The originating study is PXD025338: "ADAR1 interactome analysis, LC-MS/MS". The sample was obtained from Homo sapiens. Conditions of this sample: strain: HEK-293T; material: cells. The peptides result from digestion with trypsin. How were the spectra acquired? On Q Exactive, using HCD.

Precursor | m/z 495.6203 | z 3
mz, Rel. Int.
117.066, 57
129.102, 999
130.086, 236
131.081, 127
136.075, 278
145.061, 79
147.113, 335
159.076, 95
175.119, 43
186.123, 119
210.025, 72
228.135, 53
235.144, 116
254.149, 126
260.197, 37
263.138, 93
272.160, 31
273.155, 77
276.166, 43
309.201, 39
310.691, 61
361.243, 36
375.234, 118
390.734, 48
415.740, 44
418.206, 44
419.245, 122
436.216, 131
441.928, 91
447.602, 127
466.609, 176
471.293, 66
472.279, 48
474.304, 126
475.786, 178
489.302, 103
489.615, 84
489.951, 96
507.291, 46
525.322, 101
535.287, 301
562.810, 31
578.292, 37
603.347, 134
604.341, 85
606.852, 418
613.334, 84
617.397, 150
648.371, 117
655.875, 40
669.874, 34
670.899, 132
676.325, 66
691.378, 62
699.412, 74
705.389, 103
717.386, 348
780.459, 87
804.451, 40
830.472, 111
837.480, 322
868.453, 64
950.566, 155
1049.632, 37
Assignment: SGKYVLGYKQTLK, 99%
PTMs: none; Formula: C69H113N17O19; Theoretical neutral mass: 1483.8399 Da; Precursor error: -0.5 ppm; Bond coverage: 12 of 12; Protein match: Large ribosomal subunit protein eL30 (RPL30, P62888); Residues: 24-36; Species: Homo sapiens
Assignments: 147.11 = y(1); 260.20 = y(2); 361.24 = y(3); 489.30 = y(4); 617.40 = y(5); 309.20 = y(5)^2+; 780.46 = y(6); 390.73 = y(6)^2+; 837.48 = y(7); 419.25 = y(7)^2+; 950.57 = y(8); 475.79 = y(8)^2+; 1049.63 = y(9); 525.32 = y(9)^2+; 606.85 = y(10)^2+; 670.90 = y(11)^2+; 447.60 = y(11)^3+; 699.41 = y(12)^2+; 466.61 = y(12)^3+; 145.06 = b(2); 273.16 = b(3); 436.22 = b(4); 535.29 = b(5); 648.37 = b(6); 705.39 = b(7); 868.45 = b(8); 562.81 = b(10)^2+; 613.33 = b(11)^2+; 669.87 = b(12)^2+; 129.10 = y(1)-H2O; 130.09 = y(1)-NH3; 471.29 = y(4)-H2O; 472.28 = y(4)-NH3; 418.21 = b(4)-H2O; 117.07 = a(2); 507.29 = a(5); 489.62 = prec-H2O^3+; 186.12 = int GK; 235.14 = int YV-CO; 263.14 = int YV; 136.08 = immonium Y; 489.95 = prec-H2O^3+ isotope
Probable second peptide in the scan: SAINEVVTR (2+), giving 159.08 = b(2); 175.12 = y(1); 272.16 = b(3); 276.17 = y(2); 375.23 = y(3); 474.30 = y(4); 603.35 = y(5); 717.39 = y(6); 830.47 = y(7)